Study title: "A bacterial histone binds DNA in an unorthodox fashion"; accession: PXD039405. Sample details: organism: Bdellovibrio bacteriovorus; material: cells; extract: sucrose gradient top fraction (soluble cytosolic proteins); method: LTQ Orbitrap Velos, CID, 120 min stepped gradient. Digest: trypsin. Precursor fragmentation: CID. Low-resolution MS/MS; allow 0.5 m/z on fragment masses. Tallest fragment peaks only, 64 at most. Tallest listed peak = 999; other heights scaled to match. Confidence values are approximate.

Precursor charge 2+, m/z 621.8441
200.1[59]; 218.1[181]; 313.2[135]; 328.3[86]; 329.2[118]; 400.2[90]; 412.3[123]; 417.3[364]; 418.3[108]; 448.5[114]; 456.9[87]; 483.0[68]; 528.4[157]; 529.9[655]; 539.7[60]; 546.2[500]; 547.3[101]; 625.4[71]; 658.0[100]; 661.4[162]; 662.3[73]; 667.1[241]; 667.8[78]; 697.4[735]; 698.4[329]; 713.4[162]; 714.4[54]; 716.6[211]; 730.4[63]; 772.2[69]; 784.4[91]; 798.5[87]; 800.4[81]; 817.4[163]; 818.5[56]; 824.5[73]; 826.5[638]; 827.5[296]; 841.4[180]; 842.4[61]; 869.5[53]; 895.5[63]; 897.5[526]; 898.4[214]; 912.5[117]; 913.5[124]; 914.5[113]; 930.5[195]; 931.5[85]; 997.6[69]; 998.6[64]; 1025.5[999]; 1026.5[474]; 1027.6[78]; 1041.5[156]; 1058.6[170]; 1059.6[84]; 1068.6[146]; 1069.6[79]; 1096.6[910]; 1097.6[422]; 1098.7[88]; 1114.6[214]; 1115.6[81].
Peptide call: AIQIRDEAQAK
ID confidence: very high
Modified residues: none | Formula: C52H91N17O18 | Explained intensity: 77% | Backbone bonds with an ion: 9 of 10 | Source protein: Uncharacterized protein (Bd2697, Q6MJS2) | Organism: Bdellovibrio bacteriovorus | Measured neutral mass: 1241.674 Da
Peak assignments: y2-H2O 200.1, y2 218.1, b3 313.2, y3-NH3 329.2, y4-NH3 or y7-H2O²⁺ 400.2, y4 417.3, y4+i 418.3, y8-H2O²⁺ 456.9, y9²⁺ 529.9, y5 546.2, y5+i 547.3, y6 661.4, y6+i 662.3, b6 697.4, b6+i 698.4, a7 798.5, y7-NH3 800.4, y7 817.4, y7+i 818.5, b7 826.5, b7+i 827.5, a8 869.5, b8 897.5, b8+i 898.4, y8-H2O 912.5, y8-NH3 913.5, y8 930.5, y8+i 931.5, a9 997.6, b9 1025.5, b9+i 1026.5, y9-NH3 1041.5, y9 1058.6, y9+i 1059.6, a10 1068.6, b10 1096.6, b10+i 1097.6